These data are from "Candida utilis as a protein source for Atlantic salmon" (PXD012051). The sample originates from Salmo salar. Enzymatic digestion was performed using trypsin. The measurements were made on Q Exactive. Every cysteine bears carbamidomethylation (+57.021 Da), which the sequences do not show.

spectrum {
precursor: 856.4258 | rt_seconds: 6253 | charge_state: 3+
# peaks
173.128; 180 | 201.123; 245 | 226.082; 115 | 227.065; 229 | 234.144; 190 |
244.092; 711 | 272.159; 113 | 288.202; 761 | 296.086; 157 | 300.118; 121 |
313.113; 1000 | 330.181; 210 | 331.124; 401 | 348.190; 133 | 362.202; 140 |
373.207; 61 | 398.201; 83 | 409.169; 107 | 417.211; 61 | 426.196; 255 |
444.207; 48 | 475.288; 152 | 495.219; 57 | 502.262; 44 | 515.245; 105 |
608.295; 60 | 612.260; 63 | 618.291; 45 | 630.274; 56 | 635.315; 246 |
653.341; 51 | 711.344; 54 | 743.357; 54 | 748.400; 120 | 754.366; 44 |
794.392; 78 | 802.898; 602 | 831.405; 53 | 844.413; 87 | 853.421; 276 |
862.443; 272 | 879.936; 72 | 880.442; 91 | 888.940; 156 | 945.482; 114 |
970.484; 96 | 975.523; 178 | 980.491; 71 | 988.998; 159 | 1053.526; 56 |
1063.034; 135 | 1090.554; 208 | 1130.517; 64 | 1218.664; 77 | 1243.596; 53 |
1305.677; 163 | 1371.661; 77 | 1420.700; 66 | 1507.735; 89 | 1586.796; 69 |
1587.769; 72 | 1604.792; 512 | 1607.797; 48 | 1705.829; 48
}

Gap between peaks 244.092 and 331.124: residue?
The gap amounts to 87.032; the matching residue is serine (S) at residue mass 87.032.

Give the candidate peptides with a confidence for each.
DQSLFSLATPSDSKDINLCLQSK
P(correct): 0.99

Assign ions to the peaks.
b(3)-H2O at 313.113, b(2) at 244.092, y(14)++ at 802.898, y(14) at 1604.792, b(3) at 331.124, b(16)++ at 853.421, b(4)-H2O at 426.196, y(5) at 635.315, SL internal at 201.123, b(2)-NH3 at 227.065, SLF-H2O internal at 330.181, y(9) at 1090.554, y(2) at 234.144, SL-CO internal at 173.128, y(8) at 975.523, y(11) at 1305.677, y(18)++ at 988.998, y(16)++ at 888.940, y(4) at 475.288, y(3) at 362.202, SLF internal at 348.190, PSD internal at 300.118, y(6) at 748.400, b(2)-H2O at 226.082, y(17)++ at 945.482, SLA internal at 272.159, PSDSK internal at 515.245, y(16)-H2O++ isotope at 880.442, y(13) at 1507.735, b(8)-H2O at 844.413, y(14)-NH3++ at 794.392, y(14)-NH3 at 1587.769, y(16)-H2O++ at 879.936, y(18)-NH3++ at 980.491, y(12) at 1420.700, SLAT internal at 373.207, PSDSKD internal at 630.274, y(19)-H2O++ at 1053.526, y(11)++ at 653.341, b(4) at 444.207, b(16) at 1705.829, y(5)-NH3 at 618.291, y(13)++ at 754.366

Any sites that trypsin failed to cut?
The missed-cleavage count is 1, with no cut after K14.

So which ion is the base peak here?
m/z 313.113 is b(3)-H2O: the first 3 residues (DQS), charge 1+ after loss of water.

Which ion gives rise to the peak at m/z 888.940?
The annotation at m/z 888.940 is y(16)++, which stands for the last 16 residues (ATPSDSKDINLCLQSK), charge 2+.

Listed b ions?
b2, b3, b4 and b16.